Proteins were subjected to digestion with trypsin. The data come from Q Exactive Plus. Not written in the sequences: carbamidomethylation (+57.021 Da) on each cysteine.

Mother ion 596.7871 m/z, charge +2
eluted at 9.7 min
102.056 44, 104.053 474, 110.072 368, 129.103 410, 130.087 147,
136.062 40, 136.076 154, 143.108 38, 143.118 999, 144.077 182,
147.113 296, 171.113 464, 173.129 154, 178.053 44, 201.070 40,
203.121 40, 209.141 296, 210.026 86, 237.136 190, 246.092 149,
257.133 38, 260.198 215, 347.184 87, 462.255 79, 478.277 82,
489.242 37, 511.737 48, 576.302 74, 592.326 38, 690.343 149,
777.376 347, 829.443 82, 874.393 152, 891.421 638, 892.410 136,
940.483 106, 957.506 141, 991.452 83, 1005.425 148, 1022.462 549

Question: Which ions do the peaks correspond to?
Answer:
147.113 → y1 +K
260.198 → y2 +I
462.255 → y4 +SD
576.302 → y5 +N
690.343 → y6 +N
777.376 → y7 +S
891.421 → y8 +N
1022.462 → y9 +M
511.737 → y9²⁺
171.113 → b2 +AV
129.103 → y1-H2O
130.087 → y1-NH3
874.393 → y8-NH3
1005.425 → y9-NH3
143.118 → a2
246.092 → internal MN
104.053 → immonium M

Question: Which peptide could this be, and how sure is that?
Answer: AVMNSNNSDIK
Confidence: 0.99

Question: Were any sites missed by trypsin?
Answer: None were missed.

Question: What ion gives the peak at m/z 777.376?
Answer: The peak at m/z 777.376 is assigned to y7, which represents the last 7 residues (SNNSDIK), charge 1+.

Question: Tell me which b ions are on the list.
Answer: b2.